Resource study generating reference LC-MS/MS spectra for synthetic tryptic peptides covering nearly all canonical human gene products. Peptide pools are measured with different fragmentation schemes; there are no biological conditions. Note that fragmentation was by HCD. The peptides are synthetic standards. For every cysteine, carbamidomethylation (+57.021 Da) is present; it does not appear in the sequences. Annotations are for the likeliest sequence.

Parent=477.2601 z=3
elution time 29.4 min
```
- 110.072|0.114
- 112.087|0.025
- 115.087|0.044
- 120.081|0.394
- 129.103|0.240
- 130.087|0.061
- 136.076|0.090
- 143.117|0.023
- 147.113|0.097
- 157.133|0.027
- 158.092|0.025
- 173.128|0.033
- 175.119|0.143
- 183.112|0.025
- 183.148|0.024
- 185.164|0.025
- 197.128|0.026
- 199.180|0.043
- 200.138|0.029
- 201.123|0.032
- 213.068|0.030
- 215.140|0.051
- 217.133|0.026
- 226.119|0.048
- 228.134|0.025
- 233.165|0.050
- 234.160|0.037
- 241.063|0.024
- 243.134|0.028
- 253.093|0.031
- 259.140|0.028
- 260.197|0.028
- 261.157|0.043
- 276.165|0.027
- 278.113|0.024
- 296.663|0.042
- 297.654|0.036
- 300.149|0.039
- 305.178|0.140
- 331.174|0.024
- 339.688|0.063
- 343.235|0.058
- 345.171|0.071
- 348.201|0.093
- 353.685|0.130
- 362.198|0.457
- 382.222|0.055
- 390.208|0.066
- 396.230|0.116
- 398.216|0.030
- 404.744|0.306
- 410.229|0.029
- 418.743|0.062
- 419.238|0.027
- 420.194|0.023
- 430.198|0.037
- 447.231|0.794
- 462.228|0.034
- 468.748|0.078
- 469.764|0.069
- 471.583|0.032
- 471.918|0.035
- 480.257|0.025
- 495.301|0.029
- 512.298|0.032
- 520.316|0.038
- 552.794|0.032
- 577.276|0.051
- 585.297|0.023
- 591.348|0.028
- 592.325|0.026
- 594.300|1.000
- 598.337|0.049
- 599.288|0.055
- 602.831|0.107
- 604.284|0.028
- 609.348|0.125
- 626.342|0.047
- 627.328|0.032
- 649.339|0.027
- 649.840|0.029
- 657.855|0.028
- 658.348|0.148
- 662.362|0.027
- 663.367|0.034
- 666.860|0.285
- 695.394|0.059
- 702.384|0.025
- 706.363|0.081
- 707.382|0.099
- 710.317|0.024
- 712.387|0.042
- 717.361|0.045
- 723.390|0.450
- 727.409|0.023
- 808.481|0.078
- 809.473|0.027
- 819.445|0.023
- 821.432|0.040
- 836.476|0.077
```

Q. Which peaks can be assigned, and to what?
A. 112.087 [R-17 immonium] | 120.081 [F immonium] | 158.092 [y1-17] | 175.119 [y1] | 200.138 [IN-28 internal] | 226.119 [b2] | 228.134 [IN internal] | 259.140 [y2-17] | 276.165 [y2] | 296.663 [b5-17^2] | 297.654 [y5^2] | 305.178 [b5^2] | 353.685 [b6-17^2] | 362.198 [b6^2] | 382.222 [b3] | 390.208 [y3] | 410.229 [b7-17^2] | 418.743 [b7^2] | 447.231 [y4] | 471.583 [parent-17^3] | 471.918 [parent-17^3 iso1] | 495.301 [b4] | 512.298 [QRIN internal] | 577.276 [y5-17] | 592.325 [b5-17] | 594.300 [y5] | 602.831 [y10^2] | 609.348 [b5] | 657.855 [y11-18^2] | 658.348 [y11-17^2] | 666.860 [y11^2] | 695.394 [a6] | 706.363 [b6-17] | 707.382 [y6] | 723.390 [b6] | 808.481 [a7] | 819.445 [b7-17] | 821.432 [y7] | 836.476 [b7]

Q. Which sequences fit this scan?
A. PQRINNLFGNTR - 99%